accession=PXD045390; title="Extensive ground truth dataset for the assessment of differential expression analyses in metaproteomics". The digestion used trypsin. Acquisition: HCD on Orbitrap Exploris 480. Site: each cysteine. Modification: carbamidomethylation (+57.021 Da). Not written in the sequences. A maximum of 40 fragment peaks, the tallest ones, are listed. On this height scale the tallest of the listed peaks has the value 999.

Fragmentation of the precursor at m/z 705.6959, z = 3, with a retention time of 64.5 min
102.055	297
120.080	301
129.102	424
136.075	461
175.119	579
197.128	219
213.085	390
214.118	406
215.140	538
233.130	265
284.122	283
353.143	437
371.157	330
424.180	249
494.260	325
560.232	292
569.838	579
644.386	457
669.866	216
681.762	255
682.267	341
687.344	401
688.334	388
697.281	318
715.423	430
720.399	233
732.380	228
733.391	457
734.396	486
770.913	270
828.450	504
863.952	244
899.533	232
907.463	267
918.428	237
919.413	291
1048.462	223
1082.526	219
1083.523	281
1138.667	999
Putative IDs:
#1 ETASADTTAEPAAALAGAGGVKR (high)
PTMs: none | Chemical formula: C87H147N27O34 | Theoretical neutral mass: 2114.0604 Da | Intensity explained: 47% | Neutral mass: 2114.066 Da
Interpreted peaks:
102.055	297 "a1"
120.080	301 "unassigned"
129.102	424 "unassigned"
136.075	461 "unassigned"
175.119	579 "y1"
197.128	219 "unassigned"
213.085	390 "b2-H2O"
214.118	406 "int. AAA"
215.140	538 "unassigned"
233.130	265 "unassigned"
284.122	283 "b3-H2O"
353.143	437 "unassigned"
371.157	330 "b4-H2O"
424.180	249 "unassigned"
494.260	325 "unassigned"
560.232	292 "unassigned"
569.838	579 "y13++"
644.386	457 "y7"
669.866	216 "y15++"
681.762	255 "unassigned"
682.267	341 "unassigned"
687.344	401 "unassigned"
688.334	388 "unassigned"
697.281	318 "unassigned"
715.423	430 "y8"
720.399	233 "y16++"
732.380	228 "unassigned"
733.391	457 "unassigned"
734.396	486 "unassigned"
770.913	270 "y17++"
828.450	504 "y18++"
863.952	244 "y19++"
899.533	232 "y10"
907.463	267 "y20++"
918.428	237 "unassigned"
919.413	291 "unassigned"
1048.462	223 "unassigned"
1082.526	219 "unassigned"
1083.523	281 "unassigned"
1138.667	999 "y13"